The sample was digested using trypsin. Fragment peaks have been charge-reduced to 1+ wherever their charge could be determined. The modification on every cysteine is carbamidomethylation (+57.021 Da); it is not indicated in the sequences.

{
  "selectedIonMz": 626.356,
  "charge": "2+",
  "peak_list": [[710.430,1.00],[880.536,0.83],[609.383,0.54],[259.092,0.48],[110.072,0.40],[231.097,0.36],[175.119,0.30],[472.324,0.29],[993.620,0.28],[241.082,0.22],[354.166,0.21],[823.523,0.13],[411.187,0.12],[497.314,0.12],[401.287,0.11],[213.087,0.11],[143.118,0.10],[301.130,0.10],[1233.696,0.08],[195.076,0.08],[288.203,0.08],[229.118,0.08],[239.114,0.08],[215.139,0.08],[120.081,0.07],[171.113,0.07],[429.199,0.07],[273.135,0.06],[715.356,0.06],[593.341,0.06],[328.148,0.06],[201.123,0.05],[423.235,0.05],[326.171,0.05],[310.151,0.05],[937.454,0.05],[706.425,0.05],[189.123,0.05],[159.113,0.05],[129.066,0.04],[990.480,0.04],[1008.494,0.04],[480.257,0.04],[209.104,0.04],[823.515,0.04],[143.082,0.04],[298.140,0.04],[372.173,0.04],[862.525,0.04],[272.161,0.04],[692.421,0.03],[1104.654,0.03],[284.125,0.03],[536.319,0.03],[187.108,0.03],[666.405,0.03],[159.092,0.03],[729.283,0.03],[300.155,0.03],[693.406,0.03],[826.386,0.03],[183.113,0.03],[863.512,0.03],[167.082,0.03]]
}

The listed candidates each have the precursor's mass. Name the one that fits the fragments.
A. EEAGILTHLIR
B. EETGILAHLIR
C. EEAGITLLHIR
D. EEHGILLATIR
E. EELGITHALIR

E
The b and y ions that match come to 6 for A, 7 for B, 5 for C, 5 for D and 13 for E.

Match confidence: 99%
Fragment assignments: 110.072 [imm(H)], 143.118 [LG-CO internal], 171.113 [LG internal], 175.119 [y1], 209.104 [HA internal], 215.139 [IT internal], 231.097 [a2], 239.114 [TH internal], 241.082 [b2-H2O], 259.092 [b2], 272.161 [GIT internal], 288.203 [y2], 300.155 [ELG internal], 310.151 [THA internal], 354.166 [b3-H2O], 372.173 [b3], 401.287 [y3], 411.187 [b4-H2O], 423.235 [ITHA internal], 429.199 [b4], 472.324 [y4], 497.314 [y9²⁺], 609.383 [y5], 692.421 [y6-H2O], 693.406 [y6-NH3], 710.430 [y6], 823.515 [y7], 862.525 [y8-H2O], 863.512 [y8-NH3], 880.536 [y8], 993.620 [y9], 1104.654 [y10-H2O]